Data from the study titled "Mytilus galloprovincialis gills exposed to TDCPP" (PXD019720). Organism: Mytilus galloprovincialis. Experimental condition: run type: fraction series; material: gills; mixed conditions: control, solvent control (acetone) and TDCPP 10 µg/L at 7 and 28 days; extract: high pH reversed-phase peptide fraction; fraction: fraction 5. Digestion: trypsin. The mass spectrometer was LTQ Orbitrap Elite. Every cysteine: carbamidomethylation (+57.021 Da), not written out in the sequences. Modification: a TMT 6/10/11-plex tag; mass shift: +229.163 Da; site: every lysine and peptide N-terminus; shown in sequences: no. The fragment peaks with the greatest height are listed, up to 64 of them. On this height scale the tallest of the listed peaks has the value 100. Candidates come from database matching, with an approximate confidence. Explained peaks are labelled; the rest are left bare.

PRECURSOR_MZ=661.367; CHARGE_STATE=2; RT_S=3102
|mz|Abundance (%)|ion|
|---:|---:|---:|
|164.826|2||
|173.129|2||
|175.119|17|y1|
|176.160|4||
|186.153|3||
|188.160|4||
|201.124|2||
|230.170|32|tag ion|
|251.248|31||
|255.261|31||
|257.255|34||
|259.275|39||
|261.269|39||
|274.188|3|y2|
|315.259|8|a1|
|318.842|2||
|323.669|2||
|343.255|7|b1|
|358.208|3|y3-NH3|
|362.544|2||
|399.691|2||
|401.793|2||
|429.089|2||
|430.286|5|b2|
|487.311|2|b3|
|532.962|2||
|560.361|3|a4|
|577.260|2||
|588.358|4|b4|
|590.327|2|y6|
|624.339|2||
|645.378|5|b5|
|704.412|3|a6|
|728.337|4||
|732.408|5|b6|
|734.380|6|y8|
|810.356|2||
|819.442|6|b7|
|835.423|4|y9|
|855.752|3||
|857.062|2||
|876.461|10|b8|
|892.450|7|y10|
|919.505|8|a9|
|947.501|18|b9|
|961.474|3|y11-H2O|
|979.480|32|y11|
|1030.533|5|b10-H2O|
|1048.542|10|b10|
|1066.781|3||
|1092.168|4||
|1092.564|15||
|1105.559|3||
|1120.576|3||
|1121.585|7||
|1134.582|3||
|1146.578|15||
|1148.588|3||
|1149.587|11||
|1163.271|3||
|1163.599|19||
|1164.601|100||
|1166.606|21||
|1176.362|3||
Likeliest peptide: LSGTGSSGATVR
How sure: very strong
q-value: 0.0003
Organism: Mytilus galloprovincialis
Order taken from the database: none